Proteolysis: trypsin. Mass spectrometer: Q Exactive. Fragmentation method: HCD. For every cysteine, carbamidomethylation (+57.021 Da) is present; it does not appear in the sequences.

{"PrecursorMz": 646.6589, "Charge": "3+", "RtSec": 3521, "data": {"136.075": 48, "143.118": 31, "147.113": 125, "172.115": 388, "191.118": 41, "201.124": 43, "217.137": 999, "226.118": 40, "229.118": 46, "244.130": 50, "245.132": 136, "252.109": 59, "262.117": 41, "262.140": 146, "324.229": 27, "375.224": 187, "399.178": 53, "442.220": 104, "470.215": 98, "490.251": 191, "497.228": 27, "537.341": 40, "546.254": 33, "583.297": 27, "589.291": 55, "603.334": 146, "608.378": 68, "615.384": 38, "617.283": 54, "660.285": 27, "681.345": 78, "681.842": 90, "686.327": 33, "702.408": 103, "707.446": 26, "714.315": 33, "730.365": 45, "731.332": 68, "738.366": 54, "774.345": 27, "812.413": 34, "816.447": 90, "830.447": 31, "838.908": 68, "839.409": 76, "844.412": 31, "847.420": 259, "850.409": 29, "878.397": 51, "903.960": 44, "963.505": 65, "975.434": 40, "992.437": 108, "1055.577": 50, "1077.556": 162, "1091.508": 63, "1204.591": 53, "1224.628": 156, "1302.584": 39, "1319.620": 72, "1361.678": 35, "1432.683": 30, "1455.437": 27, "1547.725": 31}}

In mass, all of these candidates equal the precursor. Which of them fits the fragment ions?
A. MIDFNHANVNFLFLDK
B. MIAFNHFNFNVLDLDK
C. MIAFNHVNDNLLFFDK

Answer: B, MIAFNHFNFNVLDLDK. Ion types: b and y; matched: 7 for A, 17 for B and 10 for C.

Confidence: 99%
Interpreted peaks:
  217.137 a2
  847.420 y14++
  490.251 y4
  375.224 y3
  1077.556 y9
  1224.628 y10
  262.140 y2
  603.334 y5
  245.132 b2
  147.113 y1
  702.408 y6
  470.215 int AFNH
  816.447 y7
  681.842 y11++ 13C
  681.345 y11++
  839.409 b14++ 13C
  838.908 b14++
  963.505 y8
  252.109 int NH
  738.366 y12++
  399.178 int FNH
  244.130 y2-H2O
  229.118 int LD
  903.960 y15++
  201.124 int LD-CO
  262.117 int FN
  1361.678 y11